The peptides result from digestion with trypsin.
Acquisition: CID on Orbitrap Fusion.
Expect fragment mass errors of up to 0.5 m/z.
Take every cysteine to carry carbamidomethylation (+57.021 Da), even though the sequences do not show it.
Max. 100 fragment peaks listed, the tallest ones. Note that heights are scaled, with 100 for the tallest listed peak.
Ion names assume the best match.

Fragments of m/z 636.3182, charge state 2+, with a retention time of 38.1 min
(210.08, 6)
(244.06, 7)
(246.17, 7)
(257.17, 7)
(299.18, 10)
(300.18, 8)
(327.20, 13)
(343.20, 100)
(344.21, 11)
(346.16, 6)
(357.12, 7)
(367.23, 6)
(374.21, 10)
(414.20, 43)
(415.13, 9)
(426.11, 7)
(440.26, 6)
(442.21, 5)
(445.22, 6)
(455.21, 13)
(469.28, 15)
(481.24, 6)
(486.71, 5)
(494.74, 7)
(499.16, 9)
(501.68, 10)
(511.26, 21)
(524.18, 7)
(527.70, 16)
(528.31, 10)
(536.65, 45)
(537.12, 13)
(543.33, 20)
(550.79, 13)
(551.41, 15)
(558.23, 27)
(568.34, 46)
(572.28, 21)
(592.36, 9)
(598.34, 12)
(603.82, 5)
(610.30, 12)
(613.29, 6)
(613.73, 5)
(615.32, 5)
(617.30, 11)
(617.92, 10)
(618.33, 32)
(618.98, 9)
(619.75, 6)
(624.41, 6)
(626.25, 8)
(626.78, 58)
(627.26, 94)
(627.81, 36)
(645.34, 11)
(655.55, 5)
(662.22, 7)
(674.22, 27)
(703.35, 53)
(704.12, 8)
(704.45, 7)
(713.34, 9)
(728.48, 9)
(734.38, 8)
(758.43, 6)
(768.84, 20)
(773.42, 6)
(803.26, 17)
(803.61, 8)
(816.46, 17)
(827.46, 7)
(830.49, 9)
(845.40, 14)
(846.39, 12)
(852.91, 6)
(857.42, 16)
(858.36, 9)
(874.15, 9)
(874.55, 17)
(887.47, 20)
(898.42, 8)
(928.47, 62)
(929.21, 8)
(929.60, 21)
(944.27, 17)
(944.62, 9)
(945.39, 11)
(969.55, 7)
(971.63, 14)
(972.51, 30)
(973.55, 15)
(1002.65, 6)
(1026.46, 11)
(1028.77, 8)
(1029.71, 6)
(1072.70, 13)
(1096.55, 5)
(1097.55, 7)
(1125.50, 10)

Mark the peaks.
246.17: y2
357.12: y4-17
374.21: y4
445.22: y5
469.28: b5
501.68: y11^2+
558.23: y12^2+
598.34: b6
617.30: y7
627.26: p-18^2+
674.22: y8
803.26: y9
827.46: b9
874.15: y10
898.42: b10
969.55: b11
1026.46: b12

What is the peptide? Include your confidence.
GVLQAEGGDAAGAR (firm)

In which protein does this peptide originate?
Uncharacterized protein (AB1Y20_003567, A0AB34J522), residues 348 to 361.

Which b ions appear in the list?
b5, b6, b9, b10, b11 and b12.

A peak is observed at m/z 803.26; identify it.
The peak at m/z 803.26 is y9: the last 9 residues (EGGDAAGAR), charge 1+.

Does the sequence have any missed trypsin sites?
No missed sites.